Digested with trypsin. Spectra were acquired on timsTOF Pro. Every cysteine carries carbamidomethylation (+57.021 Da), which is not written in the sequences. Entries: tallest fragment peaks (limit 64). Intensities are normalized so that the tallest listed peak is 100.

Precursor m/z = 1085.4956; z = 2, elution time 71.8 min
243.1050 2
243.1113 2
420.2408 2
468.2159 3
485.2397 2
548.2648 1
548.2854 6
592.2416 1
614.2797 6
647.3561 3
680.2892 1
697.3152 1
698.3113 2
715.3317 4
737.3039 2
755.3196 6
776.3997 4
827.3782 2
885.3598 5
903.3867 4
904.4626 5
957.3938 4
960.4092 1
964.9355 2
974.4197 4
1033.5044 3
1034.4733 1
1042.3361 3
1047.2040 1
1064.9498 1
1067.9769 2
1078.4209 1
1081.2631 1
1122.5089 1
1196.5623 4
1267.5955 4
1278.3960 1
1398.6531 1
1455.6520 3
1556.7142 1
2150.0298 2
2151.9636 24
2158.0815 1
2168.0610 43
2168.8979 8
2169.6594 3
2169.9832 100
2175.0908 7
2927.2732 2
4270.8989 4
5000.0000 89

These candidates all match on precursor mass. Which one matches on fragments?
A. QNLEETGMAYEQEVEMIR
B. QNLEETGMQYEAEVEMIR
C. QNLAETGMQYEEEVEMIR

QNLEETGMAYEQEVEMIR, candidate A.

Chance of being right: 0.99
Annotated peaks: y4 (548.2854) | y5 +V (647.3561) | y6 +E (776.3997) | y7 +Q (904.4626) | y8 +E (1033.5044) | y9 +Y (1196.5623) | y10 +A (1267.5955) | y11 +M (1398.6531) | y12 +G (1455.6520) | y13 +T (1556.7142) | b2 +QN (243.1113) | b4 +LE (485.2397) | b5 +E (614.2797) | b6 +T (715.3317) | b8 +GM (903.3867) | b9 +A (974.4197) | b4-NH3 (468.2159) | b6-H2O (697.3152) | b6-NH3 (698.3113) | b7-NH3 (755.3196) | b8-H2O (885.3598) | b9-NH3 (957.3938) | precursor (2169.9832)